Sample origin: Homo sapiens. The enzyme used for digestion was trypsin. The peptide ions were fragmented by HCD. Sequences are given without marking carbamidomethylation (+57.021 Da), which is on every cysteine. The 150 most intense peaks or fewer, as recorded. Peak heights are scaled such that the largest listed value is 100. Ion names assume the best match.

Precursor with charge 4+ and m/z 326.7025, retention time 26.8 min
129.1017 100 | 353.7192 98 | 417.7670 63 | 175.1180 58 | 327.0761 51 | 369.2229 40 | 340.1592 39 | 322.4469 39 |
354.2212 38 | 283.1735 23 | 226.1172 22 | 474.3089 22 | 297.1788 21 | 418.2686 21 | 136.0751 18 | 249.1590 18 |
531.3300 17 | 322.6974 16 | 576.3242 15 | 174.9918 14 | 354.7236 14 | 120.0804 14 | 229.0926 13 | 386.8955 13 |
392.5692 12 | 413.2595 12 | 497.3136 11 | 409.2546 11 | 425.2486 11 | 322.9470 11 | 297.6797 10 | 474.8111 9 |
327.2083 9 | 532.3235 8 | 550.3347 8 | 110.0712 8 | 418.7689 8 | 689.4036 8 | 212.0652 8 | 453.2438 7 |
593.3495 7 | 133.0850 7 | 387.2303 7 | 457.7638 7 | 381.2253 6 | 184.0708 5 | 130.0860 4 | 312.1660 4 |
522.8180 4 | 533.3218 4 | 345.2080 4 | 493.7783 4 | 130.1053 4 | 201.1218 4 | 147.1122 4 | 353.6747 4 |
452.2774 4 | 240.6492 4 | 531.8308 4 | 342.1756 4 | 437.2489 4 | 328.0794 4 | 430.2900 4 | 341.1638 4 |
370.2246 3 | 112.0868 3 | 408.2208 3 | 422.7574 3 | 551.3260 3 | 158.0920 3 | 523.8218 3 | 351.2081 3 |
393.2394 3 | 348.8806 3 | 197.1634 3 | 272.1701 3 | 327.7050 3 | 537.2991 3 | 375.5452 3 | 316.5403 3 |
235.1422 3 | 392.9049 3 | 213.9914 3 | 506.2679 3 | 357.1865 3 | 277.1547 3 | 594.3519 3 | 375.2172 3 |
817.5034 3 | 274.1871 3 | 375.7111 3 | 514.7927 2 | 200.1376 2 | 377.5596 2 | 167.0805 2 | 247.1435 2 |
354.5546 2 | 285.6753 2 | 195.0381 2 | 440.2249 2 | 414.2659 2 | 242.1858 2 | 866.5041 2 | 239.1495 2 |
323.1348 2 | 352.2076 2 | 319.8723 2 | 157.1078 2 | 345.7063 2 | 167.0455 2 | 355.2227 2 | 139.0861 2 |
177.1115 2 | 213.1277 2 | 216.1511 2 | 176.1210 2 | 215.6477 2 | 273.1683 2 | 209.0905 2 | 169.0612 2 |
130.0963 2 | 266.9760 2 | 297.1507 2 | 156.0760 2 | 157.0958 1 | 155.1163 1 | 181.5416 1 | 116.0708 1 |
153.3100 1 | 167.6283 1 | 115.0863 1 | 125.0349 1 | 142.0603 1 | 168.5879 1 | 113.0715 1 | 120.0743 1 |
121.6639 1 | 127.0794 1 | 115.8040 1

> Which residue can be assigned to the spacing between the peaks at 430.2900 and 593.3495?
The spacing of 163.0595 matches tyrosine (Y), whose residue mass is 163.0633.

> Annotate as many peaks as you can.
- 112.0868: imm(R-NH3)
- 113.0715: b(2)-H2O²⁺
- 136.0751: imm(Y)
- 157.1078: y(1)-H2O
- 158.0920: y(1)-NH3
- 175.1180: y(1)
- 176.1210: y(1)+i
- 215.6477: y(3)²⁺
- 226.1172: b(2)-NH3
- 229.0926: int(NN)
- 242.1858: int(IK)
- 249.1590: int(LY-CO)
- 277.1547: int(LY)
- 297.1788: y(4)²⁺
- 297.6797: y(4)²⁺+i
- 316.5403: y(7)³⁺
- 322.4469: precursor-NH3⁴⁺
- 322.6974: precursor-NH3⁴⁺+i
- 322.9470: precursor-NH3⁴⁺+2i
- 340.1592: b(3)-NH3
- 341.1638: b(3)-NH3+i
- 342.1756: int(NNI)
- 345.2080: y(5)-NH3²⁺
- 345.7063: y(5)-NH3²⁺+i
- 353.7192: y(5)²⁺
- 354.2212: y(5)²⁺+i
- 354.7236: y(5)²⁺+2i
- 355.2227: y(5)²⁺+3i
- 357.1865: b(3)
- 392.5692: y(9)³⁺
- 392.9049: y(9)³⁺+i
- 393.2394: y(9)³⁺+2i
- 409.2546: y(6)-NH3²⁺
- 413.2595: y(3)-NH3
- 414.2659: y(3)-NH3+i
- 417.7670: y(6)²⁺
- 418.2686: y(6)²⁺+i
- 418.7689: y(6)²⁺+2i
- 430.2900: y(3)
- 453.2438: b(4)-NH3
- 474.3089: y(7)²⁺
- 474.8111: y(7)²⁺+i
- 522.8180: y(8)-NH3²⁺
- 531.3300: y(8)²⁺
- 531.8308: y(8)²⁺+i
- 532.3235: int(LYVR)
- 533.3218: int(LYVR)+i
- 576.3242: y(4)-NH3
- 593.3495: y(4)
- 594.3519: y(4)+i
- 689.4036: y(5)-NH3
- 817.5034: y(6)-NH3

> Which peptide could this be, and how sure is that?
KNNIKLYVRR
Estimated probability: 99%
Lower-ranked matches: n/a